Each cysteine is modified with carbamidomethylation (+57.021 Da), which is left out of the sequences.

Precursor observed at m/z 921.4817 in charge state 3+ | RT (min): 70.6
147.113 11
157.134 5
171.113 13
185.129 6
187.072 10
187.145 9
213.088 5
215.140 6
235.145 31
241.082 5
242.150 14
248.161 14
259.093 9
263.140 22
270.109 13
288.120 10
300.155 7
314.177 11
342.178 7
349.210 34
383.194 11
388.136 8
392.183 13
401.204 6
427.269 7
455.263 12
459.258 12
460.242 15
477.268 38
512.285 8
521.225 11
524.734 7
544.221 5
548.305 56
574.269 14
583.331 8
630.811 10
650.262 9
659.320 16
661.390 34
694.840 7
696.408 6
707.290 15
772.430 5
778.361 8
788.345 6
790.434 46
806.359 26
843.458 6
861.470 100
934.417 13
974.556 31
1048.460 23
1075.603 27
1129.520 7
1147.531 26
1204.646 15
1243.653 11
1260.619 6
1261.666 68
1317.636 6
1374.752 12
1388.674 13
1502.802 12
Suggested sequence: YVEEEGVGAGGVLGAIGETIAEIAQTTK
Certainty: 0.99
Lower-ranked matches: none in contention
PTMs: none
Calculated mass: 2761.4022 Da
Precursor mass error: +7.6 ppm
Explained intensity: 87%
Bonds covered: 24 of 27
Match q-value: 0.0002
Neutral mass: 2761.423 Da
Residues the ladder does not order: Y1-V2, G8-A9
Peak identities: 147.113 [y1]; 157.134 [int. AI-CO]; 171.113 [int. LG]; 185.129 [int. AI]; 187.072 [int. EG]; 187.145 [int. TI-CO]; 215.140 [int. TI]; 235.145 [a2]; 241.082 [int. EE-H2O]; 242.150 [int. LGA]; 248.161 [y2]; 259.093 [int. EE]; 263.140 [b2]; 270.109 [int. GET-H2O]; 288.120 [int. GET]; 300.155 [int. IGE]; 349.210 [y3]; 388.136 [int. EEE]; 392.183 [b3]; 401.204 [int. IGET]; 459.258 [y4-H2O]; 460.242 [y4-NH3]; 477.268 [y4]; 521.225 [b4]; 548.305 [y5]; 650.262 [b5]; 661.390 [y6]; 707.290 [b6]; 772.430 [y7-H2O]; 778.361 [a7]; 788.345 [b7-H2O]; 790.434 [y7]; 806.359 [b7]; 843.458 [y8-H2O]; 861.470 [y8]; 934.417 [b9]; 974.556 [y9]; 1048.460 [b11]; 1075.603 [y10]; 1129.520 [b12-H2O]; 1147.531 [b12]; 1204.646 [y11]; 1243.653 [y12-H2O]; 1260.619 [b13]; 1261.666 [y12]; 1317.636 [b14]; 1374.752 [y13]; 1388.674 [b15]; 1502.802 [y15]

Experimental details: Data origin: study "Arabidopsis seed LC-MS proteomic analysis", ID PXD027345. Sampled organism(s): Arabidopsis thaliana. The study follows total protein levels in Arabidopsis seeds at five physiological stages of germination: dry seed and 6, 26, 48 and 72 hours after imbibition, each in three biological replicates. The proteome was compared with total and polysome-associated mRNA from the same extracts to test whether changes in polysome association precede changes in protein abundance. Recorded for this sample: strain: Columbia-0; material: germinating seeds; genotype: wild type; extract: total protein, chloroform/methanol precipitation, tryptic digest. enzyme=trypsin. These are HCD spectra acquired on Q Exactive HF.